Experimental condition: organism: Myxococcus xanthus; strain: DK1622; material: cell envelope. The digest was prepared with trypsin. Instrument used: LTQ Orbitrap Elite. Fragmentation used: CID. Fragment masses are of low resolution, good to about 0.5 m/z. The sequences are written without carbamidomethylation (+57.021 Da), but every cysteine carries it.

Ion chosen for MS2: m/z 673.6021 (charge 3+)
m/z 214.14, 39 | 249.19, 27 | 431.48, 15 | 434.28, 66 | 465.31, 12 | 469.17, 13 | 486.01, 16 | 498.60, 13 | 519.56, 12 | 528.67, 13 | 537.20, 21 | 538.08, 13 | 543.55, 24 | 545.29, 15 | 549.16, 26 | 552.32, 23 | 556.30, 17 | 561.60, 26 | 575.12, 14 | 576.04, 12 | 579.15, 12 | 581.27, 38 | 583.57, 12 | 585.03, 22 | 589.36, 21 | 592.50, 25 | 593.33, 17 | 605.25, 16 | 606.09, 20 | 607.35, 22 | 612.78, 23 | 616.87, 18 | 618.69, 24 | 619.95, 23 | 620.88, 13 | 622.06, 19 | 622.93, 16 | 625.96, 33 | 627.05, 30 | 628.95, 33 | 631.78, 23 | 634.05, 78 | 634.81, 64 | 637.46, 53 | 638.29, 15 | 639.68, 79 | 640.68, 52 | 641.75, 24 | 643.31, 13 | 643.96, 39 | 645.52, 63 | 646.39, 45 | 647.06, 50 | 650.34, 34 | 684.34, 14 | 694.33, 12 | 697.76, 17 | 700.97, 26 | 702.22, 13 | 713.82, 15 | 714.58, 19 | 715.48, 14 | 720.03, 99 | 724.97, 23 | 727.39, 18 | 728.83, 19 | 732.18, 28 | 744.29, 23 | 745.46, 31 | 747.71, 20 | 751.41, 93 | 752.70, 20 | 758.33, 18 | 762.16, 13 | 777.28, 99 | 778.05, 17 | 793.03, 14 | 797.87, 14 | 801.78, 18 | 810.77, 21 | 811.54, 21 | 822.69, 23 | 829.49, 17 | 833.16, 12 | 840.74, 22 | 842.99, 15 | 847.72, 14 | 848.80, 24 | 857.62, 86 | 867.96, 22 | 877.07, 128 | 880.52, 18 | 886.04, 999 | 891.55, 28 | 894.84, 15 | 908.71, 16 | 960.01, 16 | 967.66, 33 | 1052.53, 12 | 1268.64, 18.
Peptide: TM(ox)GCDAERDSETTDVCR 99%
PTMs: oxidation on M2 | Chemical formula: C74H123N25O35S3 | Calculated monoisotopic mass: 2017.7776 Da | Explained intensity: 45% | Backbone bonds with an ion: 8 of 16 | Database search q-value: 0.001 | Protein: UDP-N-acetylglucosamine 1-carboxyvinyltransferase (murA, Q1D2Q7) | Location: 59-75 | Precursor neutral mass: 2017.784 Da | Order not fixed by the main ion series: T1-M2, A6-E7, R8-E11, T13-D14, V15-R17
Peak annotations: 249.19 b2+, 434.28 y3+, 581.27 b5+, 619.95 y10++, 650.34 y5+, 720.03 y12++, 751.41 y6+, 777.28 y13++, 857.62 y14++, 877.07 y15-H2O++, 886.04 y15++